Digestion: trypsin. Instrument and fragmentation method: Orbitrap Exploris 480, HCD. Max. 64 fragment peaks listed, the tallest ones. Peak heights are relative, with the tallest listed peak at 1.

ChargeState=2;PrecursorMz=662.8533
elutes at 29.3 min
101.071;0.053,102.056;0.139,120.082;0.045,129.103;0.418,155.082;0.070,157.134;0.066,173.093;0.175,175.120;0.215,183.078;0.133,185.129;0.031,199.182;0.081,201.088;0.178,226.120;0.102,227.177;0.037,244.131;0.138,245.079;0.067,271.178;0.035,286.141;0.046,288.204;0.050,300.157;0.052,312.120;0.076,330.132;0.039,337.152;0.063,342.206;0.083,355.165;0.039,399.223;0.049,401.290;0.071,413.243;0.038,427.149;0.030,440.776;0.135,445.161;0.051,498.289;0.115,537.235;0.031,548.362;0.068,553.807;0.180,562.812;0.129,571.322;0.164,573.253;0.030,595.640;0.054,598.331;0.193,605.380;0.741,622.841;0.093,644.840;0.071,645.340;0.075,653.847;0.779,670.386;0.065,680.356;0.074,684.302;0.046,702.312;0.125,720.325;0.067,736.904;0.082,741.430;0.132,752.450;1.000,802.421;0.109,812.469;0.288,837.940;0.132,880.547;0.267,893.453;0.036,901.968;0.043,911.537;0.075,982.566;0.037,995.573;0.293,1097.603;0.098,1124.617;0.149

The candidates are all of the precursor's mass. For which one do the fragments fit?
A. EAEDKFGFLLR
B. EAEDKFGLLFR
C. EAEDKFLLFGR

A, namely EAEDKFGFLLR. Matched b and y ions stand at 18 for A, 16 for B and 15 for C.

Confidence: 0.99
Peak labels:
  175.120 y1
  288.204 y2
  401.290 y3
  548.362 y4
  605.380 y5
  752.450 y6
  880.547 y7
  440.776 y7^2
  995.573 y8
  498.289 y8^2
  1124.617 y9
  562.812 y9^2
  598.331 y10^2
  201.088 b2
  330.132 b3
  445.161 b4
  573.253 b5
  720.325 b6
  271.178 y2-17
  553.807 y9-18^2
  183.078 b2-18
  312.120 b3-18
  427.149 b4-18
  702.312 b6-18
  102.056 a1
  173.093 a2
  653.847 precursor-18^2
  244.131 int. DK
  245.079 int. ED
  120.082 immonium F
Another precursor seems to contribute: LLDAVAAVPGIER (2+), giving b2 227.177, b3 342.206, b4 413.243, y5 571.322, y7 741.430, y8 812.469, y9 911.537, y11 1097.603